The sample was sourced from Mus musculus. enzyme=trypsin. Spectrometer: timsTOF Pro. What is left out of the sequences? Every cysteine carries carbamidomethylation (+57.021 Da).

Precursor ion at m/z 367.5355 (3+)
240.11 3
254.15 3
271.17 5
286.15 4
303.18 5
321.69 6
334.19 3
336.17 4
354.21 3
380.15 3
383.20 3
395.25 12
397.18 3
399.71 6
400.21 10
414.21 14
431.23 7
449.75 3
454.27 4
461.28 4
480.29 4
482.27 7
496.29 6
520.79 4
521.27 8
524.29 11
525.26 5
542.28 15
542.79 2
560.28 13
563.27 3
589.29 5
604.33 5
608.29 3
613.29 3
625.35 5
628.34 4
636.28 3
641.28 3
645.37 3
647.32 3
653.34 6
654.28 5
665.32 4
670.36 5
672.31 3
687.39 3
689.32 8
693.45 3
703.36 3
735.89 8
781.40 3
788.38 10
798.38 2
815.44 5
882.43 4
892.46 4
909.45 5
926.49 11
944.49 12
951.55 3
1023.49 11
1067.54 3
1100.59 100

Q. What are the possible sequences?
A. {"RRVEEQQR": "secure, 99%"}

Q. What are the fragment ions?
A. b4++ = 271.17, y2-NH3 = 286.15, y2 = 303.18, b3-NH3 = 395.25, b6++ = 399.71, y3-NH3 = 414.21, y3 = 431.23, b4-NH3 = 524.29, y4 = 560.28, b5-NH3 = 653.34, b5 = 670.36, y5 = 689.32, b6-NH3 = 781.40, y6 = 788.38, b7-NH3 = 909.45, b7 = 926.49, y7 = 944.49, precursor = 1100.59

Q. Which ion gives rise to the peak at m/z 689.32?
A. m/z 689.32 is assigned as y5, that is, the last 5 residues (EEQQR), charge 1+.

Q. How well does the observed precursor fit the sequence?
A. Calculation gives m/z 367.5355, hence an error of 0.0 ppm.